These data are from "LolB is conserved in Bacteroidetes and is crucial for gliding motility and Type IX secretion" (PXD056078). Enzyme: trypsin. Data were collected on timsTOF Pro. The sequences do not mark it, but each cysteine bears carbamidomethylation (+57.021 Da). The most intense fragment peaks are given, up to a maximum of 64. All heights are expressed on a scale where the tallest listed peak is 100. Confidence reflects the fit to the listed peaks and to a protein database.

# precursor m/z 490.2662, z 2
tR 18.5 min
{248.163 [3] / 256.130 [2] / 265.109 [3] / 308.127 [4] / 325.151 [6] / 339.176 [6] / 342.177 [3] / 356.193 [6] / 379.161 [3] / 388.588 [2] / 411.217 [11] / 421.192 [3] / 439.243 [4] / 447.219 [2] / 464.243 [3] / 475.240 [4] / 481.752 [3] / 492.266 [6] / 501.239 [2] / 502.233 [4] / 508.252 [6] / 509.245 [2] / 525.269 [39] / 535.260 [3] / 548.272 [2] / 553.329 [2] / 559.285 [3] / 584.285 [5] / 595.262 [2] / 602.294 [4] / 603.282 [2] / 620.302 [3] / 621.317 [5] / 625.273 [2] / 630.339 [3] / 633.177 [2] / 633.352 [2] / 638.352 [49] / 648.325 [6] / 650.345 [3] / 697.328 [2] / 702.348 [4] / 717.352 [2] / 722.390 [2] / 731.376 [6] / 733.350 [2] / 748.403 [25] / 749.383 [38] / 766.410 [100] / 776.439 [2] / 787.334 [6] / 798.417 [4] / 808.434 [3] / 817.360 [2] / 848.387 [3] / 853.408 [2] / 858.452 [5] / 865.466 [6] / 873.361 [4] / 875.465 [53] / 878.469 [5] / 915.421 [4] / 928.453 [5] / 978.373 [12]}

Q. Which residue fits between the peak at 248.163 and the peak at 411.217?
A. The difference is 163.054, which corresponds to tyrosine (Y), residue mass 163.063.

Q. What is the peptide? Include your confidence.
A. NVQINYTK (99%)

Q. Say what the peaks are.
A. 248.16 [y2]; 411.22 [y3]; 525.27 [y4]; 638.35 [y5]; 766.41 [y6]; 865.47 [y7]; 342.18 [b3]; 621.32 [y5-NH3]; 748.40 [y6-H2O]; 749.38 [y6-NH3]; 325.15 [b3-NH3]; 481.75 [prec-NH3++]; 356.19 [int(QIN)]; 379.16 [int(NYT)]